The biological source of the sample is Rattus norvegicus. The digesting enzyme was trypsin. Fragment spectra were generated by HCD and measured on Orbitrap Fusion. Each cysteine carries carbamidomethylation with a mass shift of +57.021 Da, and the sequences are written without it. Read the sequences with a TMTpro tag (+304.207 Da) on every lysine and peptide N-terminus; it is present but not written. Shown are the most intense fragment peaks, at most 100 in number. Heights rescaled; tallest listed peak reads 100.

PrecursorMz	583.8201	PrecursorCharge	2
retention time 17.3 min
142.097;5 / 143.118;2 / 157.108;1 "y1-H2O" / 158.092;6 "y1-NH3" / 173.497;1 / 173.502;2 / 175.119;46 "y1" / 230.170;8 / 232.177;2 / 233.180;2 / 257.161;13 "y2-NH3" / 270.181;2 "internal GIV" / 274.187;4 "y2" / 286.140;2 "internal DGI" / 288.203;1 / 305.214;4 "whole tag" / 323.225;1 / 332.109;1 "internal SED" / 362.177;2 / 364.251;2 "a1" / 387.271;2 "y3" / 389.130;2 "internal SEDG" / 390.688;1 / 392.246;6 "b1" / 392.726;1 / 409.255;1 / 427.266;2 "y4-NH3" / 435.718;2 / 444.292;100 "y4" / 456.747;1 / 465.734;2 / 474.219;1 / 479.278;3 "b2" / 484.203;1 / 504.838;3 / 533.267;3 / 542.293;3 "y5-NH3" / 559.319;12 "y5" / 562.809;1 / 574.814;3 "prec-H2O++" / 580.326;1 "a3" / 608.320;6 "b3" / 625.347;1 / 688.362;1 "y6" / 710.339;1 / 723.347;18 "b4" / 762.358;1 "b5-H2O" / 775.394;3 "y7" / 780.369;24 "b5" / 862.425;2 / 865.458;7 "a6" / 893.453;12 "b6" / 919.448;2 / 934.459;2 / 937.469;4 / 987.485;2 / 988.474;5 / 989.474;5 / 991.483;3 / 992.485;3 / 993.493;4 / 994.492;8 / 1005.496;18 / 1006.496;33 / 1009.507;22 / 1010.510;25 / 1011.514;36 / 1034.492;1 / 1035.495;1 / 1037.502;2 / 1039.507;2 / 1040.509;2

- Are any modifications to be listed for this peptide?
  None to report.

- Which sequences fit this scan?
  SSEDGIVR
P(correct): 99%

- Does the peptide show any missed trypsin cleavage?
  Count: 0.

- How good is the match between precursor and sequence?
  Calculation gives m/z 583.8205, hence an error of -0.6 ppm.